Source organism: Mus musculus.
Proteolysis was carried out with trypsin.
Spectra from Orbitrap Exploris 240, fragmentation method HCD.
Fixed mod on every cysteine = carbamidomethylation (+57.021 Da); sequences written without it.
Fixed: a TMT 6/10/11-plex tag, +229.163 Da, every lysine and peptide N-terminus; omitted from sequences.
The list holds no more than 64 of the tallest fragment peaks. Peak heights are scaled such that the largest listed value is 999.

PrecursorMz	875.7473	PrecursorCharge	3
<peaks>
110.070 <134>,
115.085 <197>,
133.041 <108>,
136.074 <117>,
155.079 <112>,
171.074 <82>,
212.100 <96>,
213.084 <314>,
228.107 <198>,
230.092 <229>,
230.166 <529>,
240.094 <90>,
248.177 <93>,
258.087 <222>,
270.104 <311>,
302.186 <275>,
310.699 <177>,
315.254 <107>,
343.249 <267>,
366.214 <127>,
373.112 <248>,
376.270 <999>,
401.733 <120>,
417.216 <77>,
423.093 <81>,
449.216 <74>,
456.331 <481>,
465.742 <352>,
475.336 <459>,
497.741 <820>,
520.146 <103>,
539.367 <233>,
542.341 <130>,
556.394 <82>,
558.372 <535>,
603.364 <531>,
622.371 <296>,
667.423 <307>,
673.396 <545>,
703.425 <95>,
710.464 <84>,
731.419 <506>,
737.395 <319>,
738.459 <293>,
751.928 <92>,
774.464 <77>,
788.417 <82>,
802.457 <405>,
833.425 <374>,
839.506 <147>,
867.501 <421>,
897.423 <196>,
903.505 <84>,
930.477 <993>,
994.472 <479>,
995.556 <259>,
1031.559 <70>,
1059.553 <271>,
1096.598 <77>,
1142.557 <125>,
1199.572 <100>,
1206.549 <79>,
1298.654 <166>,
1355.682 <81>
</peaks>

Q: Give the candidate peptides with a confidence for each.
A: LLM(+15.99)QAEQTSDGPDPCDM(+15.99)VK
Confidence in the match: secure

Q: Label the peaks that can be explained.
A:
376.270,y1+
475.336,y2+
622.371,y3+
737.395,y4+
897.423,y5+
449.216,y5++
994.472,y6+
497.741,y6++
1206.549,y8+
343.249,b1+
456.331,b2+
603.364,b3+
731.419,b4+
802.457,b5+
1059.553,b7+
558.372,y3-CH4SO+
673.396,y4-CH4SO+
833.425,y5-CH4SO+
417.216,y5-CH4SO++
930.477,y6-CH4SO+
465.742,y6-CH4SO++
1142.557,y8-CH4SO+
1199.572,y9-CH4SO+
539.367,b3-CH4SO+
667.423,b4-CH4SO+
738.459,b5-CH4SO+
867.501,b6-CH4SO+
995.556,b7-CH4SO+
1096.598,b8-CH4SO+
1298.654,b10-CH4SO+
1355.682,b11-CH4SO+
315.254,a1+
703.425,a4+
774.464,a5+
1031.559,a7+
270.104,DGP internal
373.112,DPC internal
423.093,CDM(+15.99) internal
520.146,PCDM(+15.99) internal
133.041,immonium C(cam)
230.166,tag ion

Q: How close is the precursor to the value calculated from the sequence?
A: The calculated m/z is 875.7585, so the error is -12.8 ppm.

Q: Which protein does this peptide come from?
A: Voltage-dependent calcium channel subunit alpha-2/delta-1 (Cacna2d1, O08532), residues 1030 to 1048.

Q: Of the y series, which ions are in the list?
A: y1, y2, y3, y4, y5, y6 and y8.

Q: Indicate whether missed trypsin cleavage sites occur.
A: No, none.